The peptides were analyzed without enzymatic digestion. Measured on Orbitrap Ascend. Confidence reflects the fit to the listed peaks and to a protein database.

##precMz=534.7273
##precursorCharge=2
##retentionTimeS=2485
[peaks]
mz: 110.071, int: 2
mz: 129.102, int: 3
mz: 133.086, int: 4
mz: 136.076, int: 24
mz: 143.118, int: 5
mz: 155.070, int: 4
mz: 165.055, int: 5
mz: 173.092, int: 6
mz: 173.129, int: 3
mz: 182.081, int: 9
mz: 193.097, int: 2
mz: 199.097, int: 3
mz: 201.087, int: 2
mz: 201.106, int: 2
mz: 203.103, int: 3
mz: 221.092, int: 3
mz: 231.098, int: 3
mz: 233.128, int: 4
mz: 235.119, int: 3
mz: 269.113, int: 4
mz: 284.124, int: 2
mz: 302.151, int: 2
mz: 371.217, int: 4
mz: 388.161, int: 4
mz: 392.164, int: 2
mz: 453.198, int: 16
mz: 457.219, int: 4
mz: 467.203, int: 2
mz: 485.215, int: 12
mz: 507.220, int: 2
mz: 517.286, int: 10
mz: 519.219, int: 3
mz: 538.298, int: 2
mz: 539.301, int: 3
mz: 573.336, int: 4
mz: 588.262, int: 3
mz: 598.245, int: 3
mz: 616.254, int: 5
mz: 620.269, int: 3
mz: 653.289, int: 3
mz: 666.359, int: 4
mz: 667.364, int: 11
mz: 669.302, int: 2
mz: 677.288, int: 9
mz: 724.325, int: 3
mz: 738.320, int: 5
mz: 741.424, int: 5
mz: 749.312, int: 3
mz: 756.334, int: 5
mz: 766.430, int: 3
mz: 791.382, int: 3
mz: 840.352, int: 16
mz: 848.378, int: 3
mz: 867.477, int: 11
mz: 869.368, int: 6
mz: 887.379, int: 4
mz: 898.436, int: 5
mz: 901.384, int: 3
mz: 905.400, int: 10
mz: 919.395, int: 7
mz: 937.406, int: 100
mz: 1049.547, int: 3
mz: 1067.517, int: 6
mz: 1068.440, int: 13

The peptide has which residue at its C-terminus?
Tyrosine (Y)

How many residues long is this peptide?
9 amino acid residues.

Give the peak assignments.
182.08 [y1], 269.11 [y2], 453.20 [y4], 677.29 [y6], 840.35 [y7], 937.41 [y8], 392.16 [b3], 616.25 [b5], 887.38 [b8], 919.40 [y8-H2O], 598.25 [b5-H2O], 869.37 [b8-H2O], 201.11 [a2], 588.26 [a5], 1068.44 [precursor], 235.12 [int. HP], 388.16 [int. YSH], 485.22 [int. PYSH], 669.30 [int. PYSHPS], 110.07 [imm(H)], 136.08 [imm(Y)]

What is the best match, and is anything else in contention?
* MPYSHPSSY - 99%
Probable second peptide in the scan: YGVETHEAY [z=2] - 221.09 [b2], 519.22 [y4], 620.27 [y5], 749.31 [y6], 848.38 [y7], 905.40 [y8]